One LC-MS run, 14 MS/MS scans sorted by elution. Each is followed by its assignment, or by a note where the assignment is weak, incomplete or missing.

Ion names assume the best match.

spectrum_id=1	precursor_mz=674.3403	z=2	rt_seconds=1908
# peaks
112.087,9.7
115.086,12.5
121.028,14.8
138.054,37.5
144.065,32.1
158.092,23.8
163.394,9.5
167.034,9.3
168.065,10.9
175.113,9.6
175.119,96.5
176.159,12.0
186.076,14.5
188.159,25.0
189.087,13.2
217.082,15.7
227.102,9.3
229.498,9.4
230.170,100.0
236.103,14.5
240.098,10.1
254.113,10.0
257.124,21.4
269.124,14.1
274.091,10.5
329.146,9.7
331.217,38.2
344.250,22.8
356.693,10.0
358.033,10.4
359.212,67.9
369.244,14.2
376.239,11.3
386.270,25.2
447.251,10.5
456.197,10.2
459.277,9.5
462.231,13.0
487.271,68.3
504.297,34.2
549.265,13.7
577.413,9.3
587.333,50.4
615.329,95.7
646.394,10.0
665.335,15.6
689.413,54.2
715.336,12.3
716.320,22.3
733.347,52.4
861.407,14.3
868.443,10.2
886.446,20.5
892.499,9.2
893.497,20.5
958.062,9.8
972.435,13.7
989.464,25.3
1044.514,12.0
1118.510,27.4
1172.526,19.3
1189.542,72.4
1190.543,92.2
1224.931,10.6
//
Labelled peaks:
* 175.119 = y1 +R
* 462.231 = y4 +ASE
* 549.265 = y5 +S
* 733.347 = y7 +PS
* 861.407 = y8 +Q
* 989.464 = y9 +Q
* 359.212 = b1 +[TMT6plex]-E
* 487.271 = b2 +Q
* 615.329 = b3 +Q
* 886.446 = b6 +PSS
* 1044.514 = b8 +AS
* 158.092 = y1-NH3
* 715.336 = y7-H2O
* 716.320 = y7-NH3
* 972.435 = y9-NH3
* 868.443 = b6-H2O
* 331.217 = a1
* 459.277 = a2
* 587.333 = a3
* 665.335 = precursor-H2O^2+
* 189.087 = int(SE-CO)
* 217.082 = int(SE)
* 257.124 = int(QQ)
* 112.087 = immonium R-NH3
* 230.170 = whole tag
Likeliest peptide: [TMT6plex]-EQQPSSASER
Confidence: 99%

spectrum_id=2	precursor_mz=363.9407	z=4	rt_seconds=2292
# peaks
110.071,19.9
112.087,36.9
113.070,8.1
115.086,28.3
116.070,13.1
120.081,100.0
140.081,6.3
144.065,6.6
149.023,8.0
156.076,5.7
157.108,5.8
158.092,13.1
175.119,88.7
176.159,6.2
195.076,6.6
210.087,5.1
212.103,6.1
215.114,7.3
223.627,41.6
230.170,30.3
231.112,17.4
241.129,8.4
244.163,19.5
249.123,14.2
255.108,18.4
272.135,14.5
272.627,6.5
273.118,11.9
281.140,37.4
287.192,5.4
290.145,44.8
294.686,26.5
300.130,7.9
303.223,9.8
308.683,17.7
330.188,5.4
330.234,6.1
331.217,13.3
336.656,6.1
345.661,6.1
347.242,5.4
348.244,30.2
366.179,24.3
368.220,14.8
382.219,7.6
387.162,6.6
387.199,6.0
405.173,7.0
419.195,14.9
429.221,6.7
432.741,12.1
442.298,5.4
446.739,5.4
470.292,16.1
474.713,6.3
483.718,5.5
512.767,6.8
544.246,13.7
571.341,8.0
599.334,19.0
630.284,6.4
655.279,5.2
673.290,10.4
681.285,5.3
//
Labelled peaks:
* 175.119 = y1 +R
* 290.145 = y2 +D
* 223.627 = y3^2+ +R
* 281.140 = y4^2+ +D
* 345.661 = y5^2+ +E
* 419.195 = y6^2+ +F
* 483.718 = y7^2+ +E
* 331.217 = b1 +[TMT6plex]-T
* 244.163 = b2^2+ +R
* 308.683 = b3^2+ +E
* 382.219 = b4^2+ +F
* 446.739 = b5^2+ +E
* 157.108 = y1-H2O
* 158.092 = y1-NH3
* 272.135 = y2-H2O
* 273.118 = y2-NH3
* 429.221 = y3-NH3
* 215.114 = y3-NH3^2+
* 544.246 = y4-NH3
* 272.627 = y4-NH3^2+
* 673.290 = y5-NH3
* 336.656 = y5-H2O^2+
* 474.713 = y7-H2O^2+
* 470.292 = b2-NH3
* 599.334 = b3-NH3
* 303.223 = a1
* 387.162 = int(DRD)
* 112.087 = immonium R-NH3
* 120.081 = immonium F
* 230.170 = whole tag
Likeliest peptide: [TMT6plex]-TREFEDRDR
Confidence: 99%

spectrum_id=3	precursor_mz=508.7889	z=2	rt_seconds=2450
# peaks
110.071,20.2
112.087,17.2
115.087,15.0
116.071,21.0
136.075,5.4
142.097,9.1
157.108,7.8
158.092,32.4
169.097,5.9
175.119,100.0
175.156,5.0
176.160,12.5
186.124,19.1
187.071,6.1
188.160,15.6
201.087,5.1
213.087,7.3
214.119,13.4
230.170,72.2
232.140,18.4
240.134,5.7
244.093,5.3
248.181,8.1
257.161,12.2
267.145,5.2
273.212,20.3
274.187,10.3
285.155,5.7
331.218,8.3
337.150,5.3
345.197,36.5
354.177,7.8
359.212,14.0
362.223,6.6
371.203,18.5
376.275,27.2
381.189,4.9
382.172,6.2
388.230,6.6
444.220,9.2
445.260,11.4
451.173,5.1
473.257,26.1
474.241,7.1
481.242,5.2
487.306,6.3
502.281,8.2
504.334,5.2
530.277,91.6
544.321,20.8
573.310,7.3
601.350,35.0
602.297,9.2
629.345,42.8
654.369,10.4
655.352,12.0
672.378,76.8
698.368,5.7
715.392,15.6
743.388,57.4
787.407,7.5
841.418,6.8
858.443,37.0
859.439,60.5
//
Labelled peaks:
* 175.119 = y1 +R
* 274.187 = y2 +V
* 388.230 = y3 +N
* 544.321 = y5 +GV
* 672.378 = y6 +Q
* 345.197 = b1 +[TMT6plex]-D
* 473.257 = b2 +Q
* 530.277 = b3 +G
* 629.345 = b4 +V
* 743.388 = b5 +N
* 157.108 = y1-H2O
* 158.092 = y1-NH3
* 257.161 = y2-NH3
* 371.203 = y3-NH3
* 655.352 = y6-NH3
* 445.260 = a2
* 502.281 = a3
* 601.350 = a4
* 715.392 = a5
* 186.124 = int(VN-CO)
* 214.119 = int(VN)
* 285.155 = int(QGV)
* 112.087 = immonium R-NH3
* 230.170 = whole tag
Likeliest peptide: [TMT6plex]-DQGVNVR
Confidence: 99%

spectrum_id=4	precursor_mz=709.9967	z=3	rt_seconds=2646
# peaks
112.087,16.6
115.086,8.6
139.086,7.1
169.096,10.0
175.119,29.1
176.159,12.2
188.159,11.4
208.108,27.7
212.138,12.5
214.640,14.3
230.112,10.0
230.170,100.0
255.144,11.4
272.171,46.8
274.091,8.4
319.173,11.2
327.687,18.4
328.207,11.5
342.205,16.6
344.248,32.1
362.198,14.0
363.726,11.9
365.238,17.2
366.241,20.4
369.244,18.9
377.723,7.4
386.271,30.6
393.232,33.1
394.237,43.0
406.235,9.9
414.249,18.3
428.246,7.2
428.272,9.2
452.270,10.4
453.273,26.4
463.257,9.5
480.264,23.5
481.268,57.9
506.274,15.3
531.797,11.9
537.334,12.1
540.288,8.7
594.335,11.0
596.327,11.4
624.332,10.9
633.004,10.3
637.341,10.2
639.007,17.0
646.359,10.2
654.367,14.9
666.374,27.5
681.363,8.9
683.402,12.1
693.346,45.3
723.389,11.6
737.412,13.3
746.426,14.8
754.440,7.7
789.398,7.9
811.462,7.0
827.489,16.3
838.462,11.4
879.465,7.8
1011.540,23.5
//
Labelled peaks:
* 175.119 = y1 +R
* 272.171 = y2 +P
* 428.272 = y3 +R
* 214.640 = y3^2+
* 654.367 = y5 +PE
* 327.687 = y5^2+
* 386.271 = b1 +[TMT6plex]-R
* 683.402 = b4 +PAE
* 342.205 = b4^2+
* 754.440 = b5 +A
* 377.723 = b5^2+
* 428.246 = b6^2+ +T
* 255.144 = y2-NH3
* 540.288 = y4-NH3
* 637.341 = y5-NH3
* 319.173 = y5-NH3^2+
* 723.389 = y6-H3PO4
* 362.198 = y6-H3PO4^2+
* 537.334 = b3-NH3
* 666.374 = b4-NH3
* 737.412 = b5-NH3
* 838.462 = b6-NH3
* 1011.540 = b8-H3PO4
* 506.274 = b8-H3PO4^2+
* 112.087 = immonium R-NH3
* 230.170 = whole tag
Likeliest peptide: [TMT6plex]-RPAEATSS[Phospho]PTS[Phospho]PERPR
Confidence: 80%
Alternative assignments: [TMT6plex]-RPAEATS[Phospho]SPTS[Phospho]PERPR (10%); [TMT6plex]-RPAEATSSPT[Phospho]S[Phospho]PERPR (5%)
The peaks do not settle the modification site.

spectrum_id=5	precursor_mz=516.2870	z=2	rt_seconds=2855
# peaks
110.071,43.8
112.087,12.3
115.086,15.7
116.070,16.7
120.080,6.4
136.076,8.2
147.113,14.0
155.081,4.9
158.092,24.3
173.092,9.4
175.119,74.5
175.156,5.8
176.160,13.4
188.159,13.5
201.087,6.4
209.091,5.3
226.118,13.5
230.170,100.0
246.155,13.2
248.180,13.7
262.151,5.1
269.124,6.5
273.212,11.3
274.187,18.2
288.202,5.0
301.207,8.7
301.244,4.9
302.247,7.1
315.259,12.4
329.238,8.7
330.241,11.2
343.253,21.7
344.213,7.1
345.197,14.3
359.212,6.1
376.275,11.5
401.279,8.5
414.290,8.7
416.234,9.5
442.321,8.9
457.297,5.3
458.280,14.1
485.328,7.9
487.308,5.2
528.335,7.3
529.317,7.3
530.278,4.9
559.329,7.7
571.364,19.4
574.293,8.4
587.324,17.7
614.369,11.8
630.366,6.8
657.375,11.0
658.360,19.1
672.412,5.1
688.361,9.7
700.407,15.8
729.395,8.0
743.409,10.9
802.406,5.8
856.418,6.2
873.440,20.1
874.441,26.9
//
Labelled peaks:
* 175.119 = y1 +R
* 574.293 = y5
* 343.253 = b1 +[TMT6plex]-L
* 458.280 = b2 +D
* 587.324 = b3 +E
* 658.360 = b4 +A
* 729.395 = b5 +A
* 158.092 = y1-NH3
* 315.259 = a1
* 559.329 = a3
* 630.366 = a4
* 112.087 = immonium R-NH3
* 230.170 = whole tag
Likeliest peptide: [TMT6plex]-LDEAAQR
Confidence: 95%

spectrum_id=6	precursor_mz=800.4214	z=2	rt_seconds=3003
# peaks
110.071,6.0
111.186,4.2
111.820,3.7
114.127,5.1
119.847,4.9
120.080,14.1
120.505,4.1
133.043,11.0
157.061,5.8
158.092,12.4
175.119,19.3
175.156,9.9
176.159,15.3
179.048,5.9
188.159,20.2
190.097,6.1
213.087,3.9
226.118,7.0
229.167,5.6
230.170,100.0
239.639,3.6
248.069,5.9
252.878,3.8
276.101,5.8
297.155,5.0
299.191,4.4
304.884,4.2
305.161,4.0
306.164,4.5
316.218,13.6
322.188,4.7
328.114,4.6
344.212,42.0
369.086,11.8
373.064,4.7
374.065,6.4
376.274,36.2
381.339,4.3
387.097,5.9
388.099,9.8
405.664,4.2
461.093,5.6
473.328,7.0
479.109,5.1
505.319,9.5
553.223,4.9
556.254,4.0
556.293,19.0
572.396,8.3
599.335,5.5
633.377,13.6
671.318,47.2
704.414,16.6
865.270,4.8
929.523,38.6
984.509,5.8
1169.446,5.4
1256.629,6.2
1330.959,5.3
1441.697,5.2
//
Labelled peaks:
* 376.274 = y1 +K[TMT6plex]
* 505.319 = y2 +E
* 633.377 = y3 +Q
* 704.414 = y4 +A
* 929.523 = y6 +PQ
* 1256.629 = y9 +PDD
* 344.212 = b1 +[TMT6plex]-N
* 556.293 = b3 +PD
* 671.318 = b4 +D
* 316.218 = a1
* 297.155 = int(PQA)
* 328.114 = int(PDD)
* 553.223 = int(PDDPQ)
* 230.170 = whole tag
Likeliest peptide: [TMT6plex]-NPDDPQAQEK[TMT6plex]
Confidence: 99%

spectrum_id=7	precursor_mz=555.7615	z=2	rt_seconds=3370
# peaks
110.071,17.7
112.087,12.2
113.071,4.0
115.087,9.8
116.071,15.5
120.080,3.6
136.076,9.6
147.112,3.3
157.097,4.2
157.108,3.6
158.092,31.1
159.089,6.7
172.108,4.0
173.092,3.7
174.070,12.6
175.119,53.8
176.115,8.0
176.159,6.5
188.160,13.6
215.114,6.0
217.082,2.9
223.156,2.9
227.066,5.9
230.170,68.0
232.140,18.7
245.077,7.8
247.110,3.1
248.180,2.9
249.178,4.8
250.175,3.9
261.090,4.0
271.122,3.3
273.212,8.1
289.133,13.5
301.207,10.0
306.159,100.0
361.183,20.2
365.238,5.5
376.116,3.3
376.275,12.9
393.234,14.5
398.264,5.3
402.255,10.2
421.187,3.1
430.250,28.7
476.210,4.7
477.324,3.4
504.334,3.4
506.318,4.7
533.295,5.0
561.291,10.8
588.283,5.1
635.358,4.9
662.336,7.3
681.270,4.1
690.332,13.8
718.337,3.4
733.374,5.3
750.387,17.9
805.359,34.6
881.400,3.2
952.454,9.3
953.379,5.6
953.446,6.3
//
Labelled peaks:
* 175.119 = y1 +R
* 306.159 = y2 +M
* 421.187 = y3 +D
* 681.270 = y5 +ME
* 301.207 = b1 +[TMT6plex]-A
* 430.250 = b2 +E
* 561.291 = b3 +M
* 690.332 = b4 +E
* 805.359 = b5 +D
* 157.108 = y1-H2O
* 158.092 = y1-NH3
* 289.133 = y2-NH3
* 273.212 = a1
* 402.255 = a2
* 533.295 = a3
* 662.336 = a4
* 217.082 = int(ED-CO)
* 227.066 = int(ED-H2O)
* 245.077 = int(ED)
* 261.090 = int(EM)
* 376.116 = int(MED)
* 112.087 = immonium R-NH3
* 230.170 = whole tag
Likeliest peptide: [TMT6plex]-AEMEDMR
Confidence: 99%
Likely co-fragmented peptide: [TMT6plex]-YLEDEGR [z=2] - y2 232.140, y3 361.183, y4 476.210, b2 506.318, b3 635.358, y6 718.337, b4 750.387

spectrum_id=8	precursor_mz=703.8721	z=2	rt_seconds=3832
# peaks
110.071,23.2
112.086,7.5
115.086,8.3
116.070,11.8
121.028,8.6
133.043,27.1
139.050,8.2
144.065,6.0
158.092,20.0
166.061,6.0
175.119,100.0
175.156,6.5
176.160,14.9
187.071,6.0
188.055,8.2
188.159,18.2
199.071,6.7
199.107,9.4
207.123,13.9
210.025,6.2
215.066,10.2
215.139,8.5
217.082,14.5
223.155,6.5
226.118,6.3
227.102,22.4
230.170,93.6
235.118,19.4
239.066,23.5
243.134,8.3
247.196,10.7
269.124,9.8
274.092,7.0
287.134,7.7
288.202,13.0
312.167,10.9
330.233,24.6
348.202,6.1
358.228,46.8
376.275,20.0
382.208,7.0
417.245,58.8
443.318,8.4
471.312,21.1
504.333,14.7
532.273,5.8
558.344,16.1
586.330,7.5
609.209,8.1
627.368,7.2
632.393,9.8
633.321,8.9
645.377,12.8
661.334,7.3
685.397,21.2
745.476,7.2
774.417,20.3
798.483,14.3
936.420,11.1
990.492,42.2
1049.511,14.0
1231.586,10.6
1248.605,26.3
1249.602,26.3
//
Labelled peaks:
* 175.119 = y1 +R
* 417.245 = y3 +LE
* 532.273 = y4 +D
* 633.321 = y5 +T
* 936.420 = y8 +SSE
* 1049.511 = y9 +L
* 358.228 = b1 +[TMT6plex]-Q
* 471.312 = b2 +L
* 558.344 = b3 +S
* 645.377 = b4 +S
* 774.417 = b5 +E
* 990.492 = b7 +TD
* 158.092 = y1-NH3
* 287.134 = y2-NH3
* 627.368 = b4-H2O
* 330.233 = a1
* 443.318 = a2
* 112.086 = immonium R-NH3
* 230.170 = whole tag
Likeliest peptide: [TMT6plex]-QLSSETDLER
Confidence: 99%

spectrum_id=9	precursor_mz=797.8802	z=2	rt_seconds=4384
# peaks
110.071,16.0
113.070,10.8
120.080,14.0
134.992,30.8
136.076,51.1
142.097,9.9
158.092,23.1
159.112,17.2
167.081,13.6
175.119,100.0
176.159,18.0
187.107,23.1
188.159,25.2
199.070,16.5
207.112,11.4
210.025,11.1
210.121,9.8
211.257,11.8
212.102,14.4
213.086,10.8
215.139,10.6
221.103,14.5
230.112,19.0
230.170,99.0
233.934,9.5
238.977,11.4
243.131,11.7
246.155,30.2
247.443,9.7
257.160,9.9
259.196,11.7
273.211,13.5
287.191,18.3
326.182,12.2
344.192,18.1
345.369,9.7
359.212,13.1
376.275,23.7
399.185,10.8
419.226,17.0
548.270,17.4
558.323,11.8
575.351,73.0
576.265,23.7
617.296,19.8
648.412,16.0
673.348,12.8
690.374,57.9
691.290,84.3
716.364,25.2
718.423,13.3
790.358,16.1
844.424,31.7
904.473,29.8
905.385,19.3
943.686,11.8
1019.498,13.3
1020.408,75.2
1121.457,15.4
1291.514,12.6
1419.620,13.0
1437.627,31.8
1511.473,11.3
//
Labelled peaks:
* 175.119 = y1 +R
* 575.351 = y5
* 690.374 = y6 +D
* 904.473 = y8 +VD
* 1019.498 = y9 +D
* 287.191 = b1 +[TMT6plex]-G
* 576.265 = b3 +C[Carbamidomethyl]E
* 691.290 = b4 +D
* 790.358 = b5 +V
* 905.385 = b6 +D
* 1020.408 = b7 +D
* 1121.457 = b8 +T
* 158.092 = y1-NH3
* 257.160 = y2-NH3
* 344.192 = y3-NH3
* 558.323 = y5-NH3
* 673.348 = y6-NH3
* 259.196 = a1
* 419.226 = a2
* 548.270 = a3
* 159.112 = int(SV-CO)
* 187.107 = int(SV)
* 215.139 = int(TL)
* 230.170 = whole tag
Likeliest peptide: [TMT6plex]-GC[Carbamidomethyl]EDVDDTLSVR
Confidence: 99%

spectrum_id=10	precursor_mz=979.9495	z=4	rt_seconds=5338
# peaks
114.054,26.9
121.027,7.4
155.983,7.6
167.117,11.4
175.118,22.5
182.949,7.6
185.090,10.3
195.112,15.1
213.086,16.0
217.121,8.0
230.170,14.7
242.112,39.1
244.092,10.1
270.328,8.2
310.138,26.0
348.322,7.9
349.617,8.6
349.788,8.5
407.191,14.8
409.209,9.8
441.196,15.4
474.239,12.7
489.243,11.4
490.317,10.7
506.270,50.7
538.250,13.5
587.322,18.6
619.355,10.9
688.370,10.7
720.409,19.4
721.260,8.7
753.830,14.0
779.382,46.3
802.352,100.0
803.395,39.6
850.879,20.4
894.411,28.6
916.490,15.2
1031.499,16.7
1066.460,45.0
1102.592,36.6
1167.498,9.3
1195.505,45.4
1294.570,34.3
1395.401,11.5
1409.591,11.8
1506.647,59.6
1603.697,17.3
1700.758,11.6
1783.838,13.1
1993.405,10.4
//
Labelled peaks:
* 490.317 = y2 +NK[TMT6plex]
* 619.355 = y3 +E
* 720.409 = y4 +T
* 1102.592 = y8
* 474.239 = b2 +[TMT6plex]-DE
* 587.322 = b3 +L
* 688.370 = b4 +T
* 803.395 = b5 +D
* 916.490 = b6 +L
* 1031.499 = b7 +D
* 1066.460 = b26^3+
* 230.170 = whole tag
Likeliest peptide: [TMT6plex]-DELTDLDQSNVTEET[Phospho]PEGEEHHPVADTENK[TMT6plex]
Confidence: 50%
Alternative assignments: [TMT6plex]-DELTDLDQS[Phospho]NVTEETPEGEEHHPVADTENK[TMT6plex] (25%); [TMT6plex]-DELTDLDQSNVT[Phospho]EETPEGEEHHPVADTENK[TMT6plex] (10%)
The peaks do not settle the modification site.

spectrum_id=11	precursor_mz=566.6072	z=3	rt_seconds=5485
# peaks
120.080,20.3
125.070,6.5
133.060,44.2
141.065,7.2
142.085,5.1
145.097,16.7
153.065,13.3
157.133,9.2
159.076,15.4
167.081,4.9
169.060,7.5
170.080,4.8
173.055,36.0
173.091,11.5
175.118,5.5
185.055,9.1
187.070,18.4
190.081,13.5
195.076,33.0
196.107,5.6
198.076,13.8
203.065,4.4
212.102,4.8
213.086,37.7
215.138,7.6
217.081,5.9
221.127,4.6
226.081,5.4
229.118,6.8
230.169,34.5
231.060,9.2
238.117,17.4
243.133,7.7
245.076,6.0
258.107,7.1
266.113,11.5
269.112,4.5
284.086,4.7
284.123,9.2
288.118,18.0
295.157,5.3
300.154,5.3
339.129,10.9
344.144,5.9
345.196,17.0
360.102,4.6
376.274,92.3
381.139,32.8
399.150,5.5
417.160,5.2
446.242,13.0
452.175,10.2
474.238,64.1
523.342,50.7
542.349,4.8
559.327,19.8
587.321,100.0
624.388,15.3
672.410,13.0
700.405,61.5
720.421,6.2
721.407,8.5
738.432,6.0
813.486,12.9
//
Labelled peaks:
* 376.274 = y1 +K[TMT6plex]
* 523.342 = y2 +F
* 624.388 = y3 +T
* 738.432 = y4 +N
* 417.160 = b4
* 720.421 = y4-H2O
* 721.407 = y4-NH3
* 213.086 = b2-H2O
* 284.123 = b3-H2O
* 399.150 = b4-H2O
* 258.107 = int(ADA)
* 288.118 = int(TAD)
* 300.154 = int(DAL)
* 344.144 = int(LDD)
* 360.102 = int(DDE)
* 120.080 = immonium F
* 230.169 = whole tag
Likeliest peptide: [Acetyl]-STADALDDENTFK[TMT6plex]
Confidence: 90%

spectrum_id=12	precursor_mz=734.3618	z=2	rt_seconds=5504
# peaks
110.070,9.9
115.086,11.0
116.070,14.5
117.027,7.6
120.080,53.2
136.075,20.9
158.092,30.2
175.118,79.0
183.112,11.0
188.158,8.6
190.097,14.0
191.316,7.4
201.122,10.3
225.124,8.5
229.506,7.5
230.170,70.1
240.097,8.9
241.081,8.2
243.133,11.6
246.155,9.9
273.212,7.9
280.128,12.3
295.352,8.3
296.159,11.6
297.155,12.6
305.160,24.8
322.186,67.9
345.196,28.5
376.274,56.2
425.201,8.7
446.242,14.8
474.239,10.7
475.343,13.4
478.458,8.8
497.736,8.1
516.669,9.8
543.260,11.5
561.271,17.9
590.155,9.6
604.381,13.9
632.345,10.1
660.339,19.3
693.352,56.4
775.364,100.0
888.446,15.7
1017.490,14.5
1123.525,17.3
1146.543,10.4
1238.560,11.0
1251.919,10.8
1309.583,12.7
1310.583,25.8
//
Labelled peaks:
* 175.118 = y1 +R
* 322.186 = y2 +F
* 693.352 = y5 +LEE
* 497.736 = y8^2+ +SVD
* 1123.525 = y9 +E
* 345.196 = b1 +[TMT6plex]-D
* 474.239 = b2 +E
* 561.271 = b3 +S
* 660.339 = b4 +V
* 775.364 = b5 +D
* 888.446 = b6 +L
* 1017.490 = b7 +E
* 1146.543 = b8 +E
* 158.092 = y1-NH3
* 305.160 = y2-NH3
* 543.260 = b3-H2O
* 446.242 = a2
* 632.345 = a4
* 225.124 = int(LE-H2O)
* 243.133 = int(LE)
* 120.080 = immonium F
* 230.170 = whole tag
Likeliest peptide: [TMT6plex]-DESVDLEEFR
Confidence: 99%

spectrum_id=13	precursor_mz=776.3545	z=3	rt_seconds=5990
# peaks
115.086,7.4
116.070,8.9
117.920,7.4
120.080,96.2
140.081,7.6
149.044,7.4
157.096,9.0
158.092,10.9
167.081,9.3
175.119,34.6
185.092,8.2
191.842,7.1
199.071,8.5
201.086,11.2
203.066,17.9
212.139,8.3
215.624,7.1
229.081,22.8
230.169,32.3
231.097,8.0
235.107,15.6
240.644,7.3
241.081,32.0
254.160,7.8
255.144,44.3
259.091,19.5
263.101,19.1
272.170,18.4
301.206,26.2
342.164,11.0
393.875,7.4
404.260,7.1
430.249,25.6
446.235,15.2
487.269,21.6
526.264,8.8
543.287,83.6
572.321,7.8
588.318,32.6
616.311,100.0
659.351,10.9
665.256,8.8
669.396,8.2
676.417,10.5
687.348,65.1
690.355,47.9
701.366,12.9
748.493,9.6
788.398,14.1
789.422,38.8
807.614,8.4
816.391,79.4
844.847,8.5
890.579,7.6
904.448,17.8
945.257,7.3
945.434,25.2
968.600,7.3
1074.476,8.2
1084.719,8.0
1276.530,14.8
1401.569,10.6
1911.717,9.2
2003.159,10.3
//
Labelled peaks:
* 175.119 = y1 +R
* 272.170 = y2 +P
* 446.235 = y4 +SS
* 543.287 = y5 +P
* 690.355 = y6 +F
* 789.422 = y7 +V
* 904.448 = y8 +D
* 526.264 = y9^2+ +F
* 301.206 = b1 +[TMT6plex]-A
* 430.249 = b2 +E
* 487.269 = b3 +G
* 616.311 = b4 +E
* 687.348 = b5 +A
* 816.391 = b6 +E
* 945.434 = b7 +E
* 1074.476 = b8 +E
* 1276.530 = b10 +SD
* 158.092 = y1-NH3
* 254.160 = y2-H2O
* 255.144 = y2-NH3
* 588.318 = a4
* 659.351 = a5
* 788.398 = a6
* 157.096 = int(PS-CO)
* 167.081 = int(PS-H2O)
* 185.092 = int(PS)
* 201.086 = int(EA)
* 203.066 = int(SD)
* 231.097 = int(EE-CO)
* 235.107 = int(DF-CO)
* 241.081 = int(EE-H2O)
* 259.091 = int(EE)
* 263.101 = int(DF)
* 120.080 = immonium F
* 230.169 = whole tag
Likeliest peptide: [TMT6plex]-AEGEAEEESDFDVFPSSPR
Confidence: 99%

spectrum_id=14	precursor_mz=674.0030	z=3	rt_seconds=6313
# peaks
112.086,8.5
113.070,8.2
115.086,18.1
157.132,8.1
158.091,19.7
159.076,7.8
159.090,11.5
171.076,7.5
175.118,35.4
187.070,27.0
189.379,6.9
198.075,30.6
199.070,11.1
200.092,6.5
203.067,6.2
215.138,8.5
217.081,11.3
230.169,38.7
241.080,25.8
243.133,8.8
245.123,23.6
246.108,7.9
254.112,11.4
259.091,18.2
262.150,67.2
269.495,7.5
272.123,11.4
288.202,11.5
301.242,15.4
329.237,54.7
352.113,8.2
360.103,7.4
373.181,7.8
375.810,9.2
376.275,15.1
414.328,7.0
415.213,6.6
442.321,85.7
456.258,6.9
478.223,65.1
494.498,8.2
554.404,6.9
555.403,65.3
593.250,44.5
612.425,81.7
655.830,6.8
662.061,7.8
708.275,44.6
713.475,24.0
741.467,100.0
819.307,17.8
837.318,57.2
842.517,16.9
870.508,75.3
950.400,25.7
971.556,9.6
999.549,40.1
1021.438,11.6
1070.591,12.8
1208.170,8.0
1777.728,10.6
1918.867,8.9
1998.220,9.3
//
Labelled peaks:
* 175.118 = y1 +R
* 262.150 = y2 +S
* 478.223 = y4 +SE
* 593.250 = y5 +D
* 708.275 = y6 +D
* 837.318 = y7 +E
* 950.400 = y8 +L
* 1021.438 = y9 +A
* 329.237 = b1 +[TMT6plex]-V
* 442.321 = b2 +L
* 555.403 = b3 +L
* 612.425 = b4 +G
* 741.467 = b5 +E
* 870.508 = b6 +E
* 999.549 = b7 +E
* 1070.591 = b8 +A
* 158.091 = y1-NH3
* 245.123 = y2-NH3
* 373.181 = y3-H2O
* 819.307 = y7-H2O
* 301.242 = a1
* 414.328 = a2
* 713.475 = a5
* 842.517 = a6
* 971.556 = a7
* 159.076 = int(GE-CO)
* 187.070 = int(GE)
* 199.070 = int(SE-H2O)
* 203.067 = int(DS)
* 215.138 = int(LE-CO)
* 217.081 = int(SE)
* 241.080 = int(EE-H2O)
* 243.133 = int(LE)
* 259.091 = int(EE)
* 360.103 = int(EDD)
* 112.086 = immonium R-NH3
* 230.169 = whole tag
Likeliest peptide: [TMT6plex]-VLLGEEEALEDDSESR
Confidence: 99%

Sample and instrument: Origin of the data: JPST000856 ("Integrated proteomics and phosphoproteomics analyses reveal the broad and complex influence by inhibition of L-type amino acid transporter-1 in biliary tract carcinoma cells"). Species of origin: Homo sapiens. The sample: strain: KKU-100; material: biliary tract cancer cells; extract: whole proteome. Proteolysis was carried out with trypsin. Mass spectrometer: Q Exactive.